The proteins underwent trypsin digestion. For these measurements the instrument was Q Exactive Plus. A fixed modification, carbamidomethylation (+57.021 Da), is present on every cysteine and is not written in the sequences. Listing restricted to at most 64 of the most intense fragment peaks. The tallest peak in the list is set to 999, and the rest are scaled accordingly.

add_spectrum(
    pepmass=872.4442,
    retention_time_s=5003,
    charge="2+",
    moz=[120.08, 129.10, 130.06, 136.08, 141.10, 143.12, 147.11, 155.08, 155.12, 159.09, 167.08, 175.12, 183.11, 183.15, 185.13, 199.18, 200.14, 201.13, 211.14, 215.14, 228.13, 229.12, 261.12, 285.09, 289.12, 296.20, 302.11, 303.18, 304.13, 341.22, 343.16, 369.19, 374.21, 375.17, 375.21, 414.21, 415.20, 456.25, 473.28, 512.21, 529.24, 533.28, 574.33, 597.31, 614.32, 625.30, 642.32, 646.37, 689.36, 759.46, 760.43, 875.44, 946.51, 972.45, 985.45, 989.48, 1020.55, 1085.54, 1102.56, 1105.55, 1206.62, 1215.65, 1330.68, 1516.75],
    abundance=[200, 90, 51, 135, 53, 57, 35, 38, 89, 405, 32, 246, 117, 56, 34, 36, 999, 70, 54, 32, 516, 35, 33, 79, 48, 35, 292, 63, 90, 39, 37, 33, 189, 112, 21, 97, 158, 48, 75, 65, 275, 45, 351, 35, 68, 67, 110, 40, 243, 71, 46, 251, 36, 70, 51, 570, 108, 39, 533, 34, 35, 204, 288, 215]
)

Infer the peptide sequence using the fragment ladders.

Neutral precursor mass: 1742.874 Da, from m/z 872.4442 at charge 2+.

Reading from the C-terminal end, the y series starts at water plus a proton (19.018):
y1 175.12: +156.10 = R
y2 303.18: +128.06 = Q
y3 374.21: +71.03 = A
y4 473.28: +99.07 = V
y5 574.33: +101.05 = T
y6 689.36: +115.03 = D
y7 875.44: +186.08 = W
y8 989.48: +114.04 = N
y9 1102.56: +113.08 = L/I
y10 1215.65: +113.09 = L/I
y11 1330.68: +115.03 = D
y12 1516.75: +186.07 = W
Interval from the last y ion to the full peptide (MH+): 227.13 = tentatively A + R, or L/I + N, or Q + V, order unknown

b ladder from the N-terminus, baseline proton = 1.007:
b2 228.13: +227.12 = tentatively A + R, or L/I + N, or Q + V, order unknown
b3 414.21: +186.08 = W
b4 529.24: +115.03 = D
b5 642.32: +113.08 = L/I

These steps get as far as [227.12]WDLLNWDTVAQR, leaving the gaps open. Any L could be I.

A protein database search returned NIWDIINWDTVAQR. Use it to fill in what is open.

NI accounts for the 227.12 gap (calc. 227.127).
The whole peptide comes to 1742.874 Da, against 1742.874 measured.

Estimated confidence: high
Interpreted peaks:
| m/z | ion |
|---|---|
| 200.14 | a2 |
| 989.48 | y8 |
| 1102.56 | y9 |
| 228.13 | b2 |
| 159.09 | imm. W |
| 574.33 | y5 |
| 302.11 | WD internal |
| 1330.68 | y11 |
| 529.24 | b4 |
| 875.44 | y7 |
| 175.12 | y1 |
| 689.36 | y6 |
| 1516.75 | y12 |
| 1215.65 | y10 |
| 374.21 | y3 |
| 415.20 | IWD internal |
| 642.32 | b5 |
| 414.21 | b3 |
| 473.28 | y4 |
| 972.45 | y8-NH3 |
| 614.32 | a5 |
| 625.30 | b5-NH3 |
| 512.21 | b4-NH3 |
| 303.18 | y2 |
| 456.25 | DIIN internal |
| 341.22 | IIN internal |
| 1085.54 | y9-NH3 |
| 229.12 | DI internal |